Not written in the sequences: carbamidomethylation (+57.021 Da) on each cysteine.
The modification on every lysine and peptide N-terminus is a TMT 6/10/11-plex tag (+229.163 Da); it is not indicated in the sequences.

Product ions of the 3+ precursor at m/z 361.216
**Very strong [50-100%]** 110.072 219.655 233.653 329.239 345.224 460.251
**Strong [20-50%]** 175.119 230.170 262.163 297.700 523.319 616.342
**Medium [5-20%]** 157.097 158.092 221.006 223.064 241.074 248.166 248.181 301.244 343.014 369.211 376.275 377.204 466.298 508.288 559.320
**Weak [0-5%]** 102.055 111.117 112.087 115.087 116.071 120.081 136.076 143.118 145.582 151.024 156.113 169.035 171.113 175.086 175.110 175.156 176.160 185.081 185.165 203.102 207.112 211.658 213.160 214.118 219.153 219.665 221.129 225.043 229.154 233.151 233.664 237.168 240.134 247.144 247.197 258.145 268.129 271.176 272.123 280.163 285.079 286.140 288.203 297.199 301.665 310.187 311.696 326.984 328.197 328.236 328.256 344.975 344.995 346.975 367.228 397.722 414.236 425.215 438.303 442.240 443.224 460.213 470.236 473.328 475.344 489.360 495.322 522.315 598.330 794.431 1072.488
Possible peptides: {"VHGVDGLR": "99%"}
Modified residues: only the fixed ones | Formula: C44[13C]4H81N14[15N]O13 | Monoisotopic mass: 1080.6243 Da | Intensity explained: 69% | Source protein: Choline dehydrogenase (betA, A0ABX6NM91) | Precursor neutral mass: 1080.626 Da
Matched peaks: {"110.072": "immonium H", "112.087": "immonium R-17", "143.118": "int GL-28", "157.097": "int GV", "158.092": "y1-17", "171.113": "int GL", "175.119": "y1", "230.170": "whole tag", "233.653": "b2^2", "262.163": "b3^2", "271.176": "y2-17", "272.123": "int GVD", "280.163": "y5^2", "286.140": "int DGL", "288.203": "y2", "301.244": "a1", "311.696": "b4^2", "328.197": "y3-17", "329.239": "b1", "345.224": "y3", "369.211": "b5^2", "377.204": "y7^2", "397.722": "b6^2", "438.303": "a2", "442.240": "y4-18", "443.224": "y4-17", "460.251": "y4", "466.298": "b2", "495.322": "a3", "523.319": "b3", "559.320": "y5", "598.330": "y6-18", "616.342": "y6", "794.431": "b6"}

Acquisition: The sample was prepared from Oceanidesulfovibrio marinus. Protease for the digest: trypsin. Instrument: Q Exactive Plus; fragmentation: HCD.